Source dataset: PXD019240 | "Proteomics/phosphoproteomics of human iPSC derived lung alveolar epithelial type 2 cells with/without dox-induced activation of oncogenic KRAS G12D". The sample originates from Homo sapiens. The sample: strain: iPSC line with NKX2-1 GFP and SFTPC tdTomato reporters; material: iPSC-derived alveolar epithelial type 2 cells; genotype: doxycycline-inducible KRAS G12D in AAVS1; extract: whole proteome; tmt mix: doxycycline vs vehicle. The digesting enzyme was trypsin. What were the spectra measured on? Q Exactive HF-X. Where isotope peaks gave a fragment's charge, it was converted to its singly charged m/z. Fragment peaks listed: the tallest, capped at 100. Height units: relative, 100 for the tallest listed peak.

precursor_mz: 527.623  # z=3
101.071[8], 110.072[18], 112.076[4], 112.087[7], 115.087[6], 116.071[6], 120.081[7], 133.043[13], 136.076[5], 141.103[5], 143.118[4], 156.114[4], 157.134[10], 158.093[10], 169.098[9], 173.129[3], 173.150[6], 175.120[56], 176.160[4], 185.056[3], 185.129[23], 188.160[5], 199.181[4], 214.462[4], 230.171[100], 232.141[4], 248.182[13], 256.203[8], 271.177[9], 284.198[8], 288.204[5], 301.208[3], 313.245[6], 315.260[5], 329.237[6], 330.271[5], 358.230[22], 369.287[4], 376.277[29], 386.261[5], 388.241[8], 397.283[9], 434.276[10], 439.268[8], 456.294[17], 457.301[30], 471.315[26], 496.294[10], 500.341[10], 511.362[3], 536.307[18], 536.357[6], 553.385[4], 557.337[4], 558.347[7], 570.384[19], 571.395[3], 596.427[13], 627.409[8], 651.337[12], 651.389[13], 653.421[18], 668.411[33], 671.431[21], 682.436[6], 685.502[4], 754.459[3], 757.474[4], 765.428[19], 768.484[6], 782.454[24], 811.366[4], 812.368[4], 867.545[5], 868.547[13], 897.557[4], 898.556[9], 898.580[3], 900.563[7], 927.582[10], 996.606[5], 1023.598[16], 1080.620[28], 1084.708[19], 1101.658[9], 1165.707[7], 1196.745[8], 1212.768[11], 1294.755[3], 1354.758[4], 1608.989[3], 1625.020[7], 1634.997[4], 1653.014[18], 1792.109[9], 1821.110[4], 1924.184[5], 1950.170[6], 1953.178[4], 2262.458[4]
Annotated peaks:
m/z 101.071: Imm-Q
m/z 133.043: Imm-C(cam)
m/z 230.171: cleaved tag
m/z 358.230: b1
m/z 376.277: y1
m/z 471.315: b2
m/z 536.307: y2
m/z 570.384: b3
m/z 651.337: y3
m/z 653.421: b4-H2O
m/z 671.431: b4
m/z 811.366: y4
m/z 812.368: y4 isotope
ID: [+229.1629]-QLVTVC[+57.0215]DC[+57.0215]K[+229.1629]
Est. probability: 0.99
Other contenders: none in contention
PTMs: a TMT 6/10/11-plex tag on the N-terminus, carbamidomethylation on C6, carbamidomethylation on C8 and a TMT 6/10/11-plex tag on K9 | Calculated mass: 1579.8468 Da | Precursor neutral mass: 1579.847 Da | Stretches of unproven order: none